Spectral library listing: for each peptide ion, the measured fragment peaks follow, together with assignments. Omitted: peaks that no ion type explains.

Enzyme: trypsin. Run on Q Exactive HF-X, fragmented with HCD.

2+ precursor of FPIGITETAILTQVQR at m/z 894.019
101.073 6 immonium Q
120.082 30 immonium F
175.121 21 y1
217.137 41 a2
245.132 69 b2
268.169 20 internal-PIG
303.182 8 y2
340.207 6 b3-18
358.216 23 b3
381.254 23 internal-PIGI
387.245 10 a4
415.240 39 b4
482.303 6 internal-PIGIT
500.330 42 a5
528.325 31 b5
530.312 10 y4
611.365 11 b6-18
629.373 8 b6
631.361 29 y5
706.402 6 y13-18^2+
758.418 8 b7
820.484 26 y15^2+
857.534 31 y7
885.014 18 prec-18^2+
928.572 29 y8
930.504 8 b9
1029.618 38 y9
1043.598 7 b10
1158.664 35 y10
1259.712 100 y11
1429.819 72 y13
1542.911 25 y14
Probability correct: 99%